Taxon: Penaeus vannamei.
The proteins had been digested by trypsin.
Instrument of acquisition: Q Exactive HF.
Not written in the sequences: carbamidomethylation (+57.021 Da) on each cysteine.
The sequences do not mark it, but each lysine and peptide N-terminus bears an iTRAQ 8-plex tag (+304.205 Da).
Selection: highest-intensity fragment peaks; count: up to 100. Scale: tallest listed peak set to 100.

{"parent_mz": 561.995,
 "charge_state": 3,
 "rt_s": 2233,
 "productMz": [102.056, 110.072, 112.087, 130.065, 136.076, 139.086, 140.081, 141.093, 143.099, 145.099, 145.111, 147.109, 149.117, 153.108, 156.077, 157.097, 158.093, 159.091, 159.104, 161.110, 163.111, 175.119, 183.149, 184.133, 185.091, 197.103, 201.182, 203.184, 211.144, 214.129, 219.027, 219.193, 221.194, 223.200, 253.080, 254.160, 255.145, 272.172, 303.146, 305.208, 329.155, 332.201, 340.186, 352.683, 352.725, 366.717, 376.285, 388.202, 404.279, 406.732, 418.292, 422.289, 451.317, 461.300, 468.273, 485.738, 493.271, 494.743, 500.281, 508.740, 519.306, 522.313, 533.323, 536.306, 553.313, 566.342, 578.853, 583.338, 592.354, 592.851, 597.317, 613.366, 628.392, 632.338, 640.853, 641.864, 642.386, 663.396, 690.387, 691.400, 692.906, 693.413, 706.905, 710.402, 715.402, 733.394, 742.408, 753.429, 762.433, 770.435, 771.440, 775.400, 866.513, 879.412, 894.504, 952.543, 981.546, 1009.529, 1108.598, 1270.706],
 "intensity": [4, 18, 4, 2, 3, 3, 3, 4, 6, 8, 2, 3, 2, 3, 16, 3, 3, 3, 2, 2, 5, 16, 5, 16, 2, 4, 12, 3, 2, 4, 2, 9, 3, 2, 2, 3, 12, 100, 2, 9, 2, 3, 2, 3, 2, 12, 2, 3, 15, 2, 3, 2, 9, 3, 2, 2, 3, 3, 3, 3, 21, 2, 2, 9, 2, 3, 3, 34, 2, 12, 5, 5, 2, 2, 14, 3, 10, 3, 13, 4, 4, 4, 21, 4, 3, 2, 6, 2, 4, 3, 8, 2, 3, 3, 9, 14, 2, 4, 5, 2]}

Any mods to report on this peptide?
Yes, the peptide is modified: deamidation on N2.

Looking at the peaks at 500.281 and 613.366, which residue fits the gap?
A gap of 113.085 fits leucine or isoleucine (L/I), residue mass 113.084.

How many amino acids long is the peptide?
The peptide has 12 residues.

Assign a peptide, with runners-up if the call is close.
#1 VN(+0.98)GRPLELVEPR (prob. 99%)

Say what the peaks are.
immonium E 102.056, immonium R-NH3 112.087, y1-NH3 158.093, y1 175.119, internal-PL-CO 183.149, internal-PL 211.144, internal-GR 214.129, y2-H2O 254.160, y2-NH3 255.145, y2 272.172, internal-N(+0.98)GR 329.155, internal-PLE 340.186, b4++ 366.717, a1 376.285, b1 404.279, b5-NH3++ 406.732, y4 500.281, b2 519.306, b7++ 536.306, y10++ 583.338, b8++ 592.851, y5 613.366, y11-NH3++ 632.338, y11++ 640.853, b9++ 642.386, b10++ 706.905, b4-NH3 715.402, y6 742.408, y8 952.543

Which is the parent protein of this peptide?
Small ribosomal subunit protein uS9 (C7M84_022712, A0A3R7PES6), residues 88 to 99.